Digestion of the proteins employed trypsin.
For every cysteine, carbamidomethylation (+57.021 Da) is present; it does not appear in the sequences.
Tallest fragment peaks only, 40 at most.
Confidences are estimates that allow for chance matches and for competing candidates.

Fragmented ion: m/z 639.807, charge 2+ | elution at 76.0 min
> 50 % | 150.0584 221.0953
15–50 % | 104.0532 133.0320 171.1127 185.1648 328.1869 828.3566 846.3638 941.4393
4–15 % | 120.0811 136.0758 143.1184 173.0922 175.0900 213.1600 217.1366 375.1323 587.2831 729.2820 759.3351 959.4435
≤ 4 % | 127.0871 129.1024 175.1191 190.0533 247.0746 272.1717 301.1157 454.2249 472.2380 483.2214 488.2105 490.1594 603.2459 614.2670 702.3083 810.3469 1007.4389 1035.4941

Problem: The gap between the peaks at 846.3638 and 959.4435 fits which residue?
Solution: The distance between the peaks is 113.0797, which fits the residue mass of leucine or isoleucine (L/I), 113.0841.

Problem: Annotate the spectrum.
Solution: {"y1 +M": 150.0584, "y2 +A": 221.0953, "b2 +VL": 213.1600, "b3 +D": 328.1869, "b5 +MQ": 587.2831, "b6 +D": 702.3083, "b7 +G": 759.3351, "b8 +S": 846.3638, "b9 +I": 959.4435, "b8-H2O": 828.3566, "b9-H2O": 941.4393, "a2": 185.1648, "VA-CO internal": 143.1184, "VA internal": 171.1127, "DM internal": 247.0746, "QDG internal": 301.1157, "DMQ internal": 375.1323, "DMQD internal": 490.1594, "imm(M)": 104.0532}

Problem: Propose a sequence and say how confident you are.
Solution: VLDMQDGSIVAM - 99%

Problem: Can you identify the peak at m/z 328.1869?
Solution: m/z 328.1869, ion b3, the first 3 residues (VLD), charge 1+.